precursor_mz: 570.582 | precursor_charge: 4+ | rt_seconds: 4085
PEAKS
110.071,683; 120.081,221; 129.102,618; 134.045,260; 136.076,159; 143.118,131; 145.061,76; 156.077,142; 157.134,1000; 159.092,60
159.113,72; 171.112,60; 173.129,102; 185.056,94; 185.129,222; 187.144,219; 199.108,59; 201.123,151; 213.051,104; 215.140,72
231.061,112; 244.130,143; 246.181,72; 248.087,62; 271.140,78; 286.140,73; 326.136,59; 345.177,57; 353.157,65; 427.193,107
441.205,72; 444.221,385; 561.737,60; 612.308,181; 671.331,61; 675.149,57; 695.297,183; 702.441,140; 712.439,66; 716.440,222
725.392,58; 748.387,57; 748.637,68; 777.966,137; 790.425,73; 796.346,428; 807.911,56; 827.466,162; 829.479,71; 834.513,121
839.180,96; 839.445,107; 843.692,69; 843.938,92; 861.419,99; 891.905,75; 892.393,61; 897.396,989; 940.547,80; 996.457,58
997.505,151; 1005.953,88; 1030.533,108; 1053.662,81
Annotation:
* 246.181 = y2+
* 777.966 = y14++
* 834.513 = y15++
* 444.221 = b4+
* 271.140 = b5++
* 612.308 = b6+
* 725.392 = b7+
* 839.445 = b8+
* 748.387 = b14++
* 712.439 = y13-NH3++
* 427.193 = b4-NH3+
Shortlist:
1) KNSNPALNDNLEKGLLKALKV | 90%
Modified residues: none
Elemental formula: C100H175N29O31
Intensity explained: 14%
Bond coverage: 7 of 20
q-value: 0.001
Protein match: Chloride intracellular channel protein 1 (CLIC1, O00299)
Neutral mass: 2278.299 Da

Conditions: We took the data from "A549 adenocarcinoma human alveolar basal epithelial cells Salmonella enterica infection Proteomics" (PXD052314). The study covers Escherichia coli and Homo sapiens. The sample: strain: A549; material: cells. The analysis was done without digesting the sample with a protease. Acquired on Orbitrap Exploris 480 with HCD.